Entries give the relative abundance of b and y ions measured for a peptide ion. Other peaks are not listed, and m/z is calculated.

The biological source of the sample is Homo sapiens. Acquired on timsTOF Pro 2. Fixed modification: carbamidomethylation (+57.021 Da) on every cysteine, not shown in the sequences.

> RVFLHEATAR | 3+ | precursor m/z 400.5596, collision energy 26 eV
mz[347.204]=34.6 y3
mz[391.719]=34.6 b6(2+)
mz[399.217]=100.0 y7(2+)
mz[418.241]=42.3 y4
mz[477.761]=57.7 b8(2+)
mz[513.280]=36.5 b9(2+)
mz[547.283]=31.7 y5
mz[797.426]=36.5 y7

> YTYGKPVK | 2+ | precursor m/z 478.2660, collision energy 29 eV
mz[265.118]=100.0 b2
mz[343.234]=93.2 y3
mz[471.329]=64.4 y4
mz[528.350]=72.9 y5
mz[691.414]=91.5 y6
mz[710.351]=59.3 b6
mz[792.461]=16.9 y7

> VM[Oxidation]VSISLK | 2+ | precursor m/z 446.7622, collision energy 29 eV
mz[247.111]=100.0 b2
mz[347.229]=38.3 y3
mz[460.313]=41.7 y4
mz[547.345]=55.0 y5
mz[646.413]=75.0 y6

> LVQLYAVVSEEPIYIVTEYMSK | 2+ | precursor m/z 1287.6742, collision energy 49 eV
mz[341.218]=38.4 b3
mz[454.302]=100.0 b4
mz[528.249]=46.6 y4
mz[617.366]=58.9 b5
mz[657.291]=30.1 y5
mz[688.403]=41.1 b6
mz[787.471]=74.0 b7
mz[886.540]=67.1 b8
mz[970.491]=28.8 y8
mz[1231.657]=47.9 b11
mz[1343.692]=13.7 y11
mz[1472.734]=39.7 y12
mz[1688.809]=32.9 y14

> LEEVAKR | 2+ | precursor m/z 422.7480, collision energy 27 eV
mz[243.134]=6.5 b2
mz[303.214]=10.4 y2
mz[372.177]=19.2 b3
mz[374.251]=36.0 y3
mz[471.245]=15.7 b4
mz[473.319]=43.4 y4
mz[602.362]=100.0 y5
mz[731.405]=54.2 y6

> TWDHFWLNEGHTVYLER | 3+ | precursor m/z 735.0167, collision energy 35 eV
mz[288.134]=96.2 b2
mz[403.161]=32.1 b3
mz[417.246]=16.8 y3
mz[459.246]=100.0 y7(2+)
mz[487.756]=87.8 y8(2+)
mz[540.220]=61.1 b4
mz[552.278]=90.1 y9(2+)
mz[580.309]=57.3 y4
mz[609.299]=49.6 y10(2+)
mz[615.272]=55.0 b9(2+)
mz[665.841]=22.1 y11(2+)
mz[679.377]=43.5 y5
mz[687.289]=8.4 b5
mz[712.313]=55.0 b11(2+)
mz[758.881]=26.0 y12(2+)
mz[762.836]=16.0 b12(2+)
mz[780.425]=50.4 y6
mz[832.415]=42.7 y13(2+)
mz[873.368]=17.6 b6
mz[893.902]=32.8 b14(2+)
mz[900.944]=27.5 y14(2+)
mz[917.484]=78.6 y7
mz[950.444]=54.2 b15(2+)
mz[958.458]=49.6 y15(2+)
mz[974.505]=48.1 y8
mz[986.452]=40.5 b7
mz[1014.966]=37.4 b16(2+)
mz[1100.495]=8.4 b8
mz[1103.548]=34.4 y9
mz[1217.591]=29.8 y10
mz[1229.537]=20.6 b9
mz[1286.559]=8.4 b10
mz[1330.675]=7.6 y11
mz[1423.618]=7.6 b11
mz[1516.754]=28.2 y12

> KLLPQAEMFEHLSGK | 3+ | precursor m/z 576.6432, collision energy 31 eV
mz[242.186]=61.8 b2
mz[290.694]=70.8 b5(2+)
mz[291.166]=74.2 y3
mz[355.270]=49.4 b3
mz[404.250]=12.4 y4
mz[474.734]=58.4 y8(2+)
mz[541.309]=30.3 y5
mz[574.774]=100.0 y10(2+)
mz[580.382]=80.9 b5
mz[651.419]=16.9 b6
mz[670.352]=50.6 y6
mz[687.330]=46.1 y12(2+)
mz[743.872]=75.3 y13(2+)
mz[780.461]=11.2 b7
mz[817.420]=13.5 y7
mz[911.502]=52.8 b8
mz[948.461]=74.2 y8
mz[1077.503]=13.5 y9
mz[1148.541]=51.7 y10
mz[1276.599]=64.1 y11

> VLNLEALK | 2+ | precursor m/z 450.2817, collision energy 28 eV
mz[260.197]=41.7 y2
mz[331.234]=25.0 y3
mz[460.277]=70.2 y4
mz[687.404]=100.0 y6
mz[800.488]=33.3 y7

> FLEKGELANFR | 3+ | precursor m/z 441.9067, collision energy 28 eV
mz[352.684]=90.2 b6(2+)
mz[436.230]=39.4 y3
mz[507.267]=100.0 y4
mz[620.352]=39.4 y5
mz[749.394]=93.5 y6
mz[806.416]=73.8 y7
mz[934.510]=59.0 y8
mz[1063.553]=18.0 y9

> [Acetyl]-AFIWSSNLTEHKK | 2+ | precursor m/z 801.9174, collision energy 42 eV
mz[261.123]=35.7 b2
mz[374.207]=100.0 b3
mz[541.309]=24.3 y4
mz[642.357]=41.4 y5
mz[734.351]=45.7 b6
mz[755.441]=9.3 y6
mz[1229.627]=20.0 y10
mz[1342.711]=7.1 y11

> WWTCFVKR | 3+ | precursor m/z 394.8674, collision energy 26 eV
mz[303.214]=21.1 y2
mz[355.194]=55.0 y5(2+)
mz[373.166]=23.9 b2
mz[402.282]=100.0 y3
mz[474.214]=53.2 b3
mz[549.351]=82.6 y4
mz[709.381]=31.2 y5
mz[810.429]=30.3 y6

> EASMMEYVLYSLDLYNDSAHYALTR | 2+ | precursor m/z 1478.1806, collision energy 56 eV
mz[389.251]=33.8 y3
mz[918.479]=97.3 y8
mz[941.374]=100.0 b8
mz[1054.458]=44.6 b9
mz[1310.612]=32.4 y11